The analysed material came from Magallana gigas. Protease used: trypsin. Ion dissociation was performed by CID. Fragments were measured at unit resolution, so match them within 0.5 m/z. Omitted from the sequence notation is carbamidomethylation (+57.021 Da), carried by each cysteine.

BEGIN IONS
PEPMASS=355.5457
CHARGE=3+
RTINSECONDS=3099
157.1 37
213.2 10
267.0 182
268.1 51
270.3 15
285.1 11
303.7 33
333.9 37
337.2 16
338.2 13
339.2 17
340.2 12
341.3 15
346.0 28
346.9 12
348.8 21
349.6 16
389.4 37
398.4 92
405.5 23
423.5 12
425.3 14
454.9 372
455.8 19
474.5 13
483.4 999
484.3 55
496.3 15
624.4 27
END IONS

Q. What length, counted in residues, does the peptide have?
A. Residues: 9.

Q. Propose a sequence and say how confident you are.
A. {"VGIELQHIR": "confident, 99%"}

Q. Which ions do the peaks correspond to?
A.
ion	m/z
y5++	333.9
y6++	398.4
y7++	454.9
y7+++	303.7
y8++	483.4

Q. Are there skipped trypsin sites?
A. Zero missed sites.

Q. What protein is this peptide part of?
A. Ubiquitin-like domain-containing protein (CGI_10005871, K1PW64), residues 37 to 45.